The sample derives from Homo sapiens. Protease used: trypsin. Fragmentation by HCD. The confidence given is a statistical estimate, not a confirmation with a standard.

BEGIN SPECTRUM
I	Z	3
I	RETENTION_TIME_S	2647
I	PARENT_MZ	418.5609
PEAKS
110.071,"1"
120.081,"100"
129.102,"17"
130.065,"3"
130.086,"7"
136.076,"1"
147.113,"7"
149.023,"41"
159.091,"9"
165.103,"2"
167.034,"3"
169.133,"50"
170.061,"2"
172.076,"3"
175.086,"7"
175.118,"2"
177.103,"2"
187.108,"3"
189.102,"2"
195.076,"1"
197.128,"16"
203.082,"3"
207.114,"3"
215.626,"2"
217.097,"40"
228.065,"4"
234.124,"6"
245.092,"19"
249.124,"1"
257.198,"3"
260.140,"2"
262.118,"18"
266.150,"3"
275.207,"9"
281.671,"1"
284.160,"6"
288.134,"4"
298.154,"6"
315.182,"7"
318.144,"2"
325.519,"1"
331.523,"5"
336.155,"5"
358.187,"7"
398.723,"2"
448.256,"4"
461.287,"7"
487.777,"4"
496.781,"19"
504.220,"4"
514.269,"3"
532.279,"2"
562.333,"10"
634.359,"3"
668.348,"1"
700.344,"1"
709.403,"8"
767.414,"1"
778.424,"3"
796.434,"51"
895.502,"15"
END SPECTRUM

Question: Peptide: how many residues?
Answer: 10 residues long.

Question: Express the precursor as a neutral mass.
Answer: 1252.661 Da, i.e. (m/z − 1.00728) × 3.

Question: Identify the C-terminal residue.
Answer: K, that is, lysine.

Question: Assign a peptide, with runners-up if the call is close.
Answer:
  FNPVSFTWKK (confident)

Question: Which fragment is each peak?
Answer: immonium F at 120.08, y1-H2O at 129.10, y1-NH3 at 130.09, y1 at 147.11, immonium W at 159.09, int(PV-CO) at 169.13, int(VS) at 187.11, int(PV) at 197.13, a2 at 234.12, b2-NH3 at 245.09, int(FT) at 249.12, y2-H2O at 257.20, int(TW-CO) at 260.14, b2 at 262.12, int(PVS-H2O) at 266.15, y2 at 275.21, y4++ at 281.67, int(PVS) at 284.16, int(TW) at 288.13, int(WK) at 315.18, int(SFT-H2O) at 318.14, y8+++ at 331.52, int(SFT) at 336.16, y6++ at 398.72, y7++ at 448.26, y3 at 461.29, y8-H2O++ at 487.78, y8++ at 496.78, int(PVSFT) at 532.28, y4 at 562.33, y5 at 709.40, y6-H2O at 778.42, y6 at 796.43, y7 at 895.50